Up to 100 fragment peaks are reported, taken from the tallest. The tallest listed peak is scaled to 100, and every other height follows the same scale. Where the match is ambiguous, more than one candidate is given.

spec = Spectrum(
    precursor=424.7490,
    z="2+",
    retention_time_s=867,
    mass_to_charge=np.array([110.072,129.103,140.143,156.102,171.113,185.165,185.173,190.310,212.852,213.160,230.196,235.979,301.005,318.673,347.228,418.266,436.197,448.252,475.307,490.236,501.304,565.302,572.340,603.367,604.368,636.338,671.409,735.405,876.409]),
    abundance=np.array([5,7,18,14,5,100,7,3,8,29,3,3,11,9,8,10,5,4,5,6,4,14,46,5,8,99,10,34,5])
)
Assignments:
347.228 y2+
418.266 y3+
565.302 y4+
636.338 y5+
318.673 y5++
735.405 y6+
213.160 b2+
129.103 y1-H2O+
501.304 y4-CH4SO+
572.340 y5-CH4SO+
671.409 y6-CH4SO+
185.165 a2+
171.113 VA internal
490.236 AM(ox)AK(lac) internal
Best candidate: IVAM(ox)AK(lac)K
Chance of being right: 70%
Next best: none found
Precursor neutral mass: 847.483 Da

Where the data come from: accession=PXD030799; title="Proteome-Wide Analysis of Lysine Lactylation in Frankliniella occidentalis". organism=Frankliniella sp. BIOUG14947-G11. Survey of lysine lactylation across the proteome of the western flower thrips, a vector of plant viruses. Whole thrips proteins were digested and lactylated peptides were enriched with an anti-lactyllysine antibody; there are no experimental groups. Sample details: material: whole insect; extract: anti-lactyllysine immunoaffinity enrichment. Proteolysis: trypsin. The mass spectrometer used was Q Exactive HF, with HCD as the fragmentation method.